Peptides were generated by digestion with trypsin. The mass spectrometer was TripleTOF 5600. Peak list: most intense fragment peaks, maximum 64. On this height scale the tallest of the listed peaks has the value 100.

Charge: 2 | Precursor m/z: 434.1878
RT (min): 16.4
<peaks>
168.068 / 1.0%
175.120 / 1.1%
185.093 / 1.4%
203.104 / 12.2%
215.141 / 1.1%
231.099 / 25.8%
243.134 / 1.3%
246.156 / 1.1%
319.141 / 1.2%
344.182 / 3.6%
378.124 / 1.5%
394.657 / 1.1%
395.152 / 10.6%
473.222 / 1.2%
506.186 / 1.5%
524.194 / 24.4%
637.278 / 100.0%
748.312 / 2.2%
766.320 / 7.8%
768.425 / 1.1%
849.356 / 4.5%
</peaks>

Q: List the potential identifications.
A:
* TELEC(+45.99)AR: 0.99

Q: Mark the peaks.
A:
mz,ion
175.120,y_1
203.104,a_2
215.141,int(EL-28)
231.099,b_2
243.134,int(EL)
246.156,y_2
319.141,y_5(2+)
344.182,b_3
378.124,y_3-17
395.152,y_3
473.222,b_4
506.186,y_4-18
524.194,y_4
637.278,y_5
748.312,y_6-18
766.320,y_6

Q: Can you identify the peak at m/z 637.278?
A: The ion y_5 gives the peak at m/z 637.278; it corresponds to the last 5 residues (LECAR), charge 1+.

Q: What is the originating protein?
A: Basal body component (Tb08.11J15.740, Q57YK8), residues 1121 to 1127; the same sequence is also encoded elsewhere (other genes: 1).

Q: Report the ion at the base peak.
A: The annotation at m/z 637.278 is y_5, which stands for the last 5 residues (LECAR), charge 1+.

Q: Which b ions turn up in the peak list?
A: b2, b3 and b4.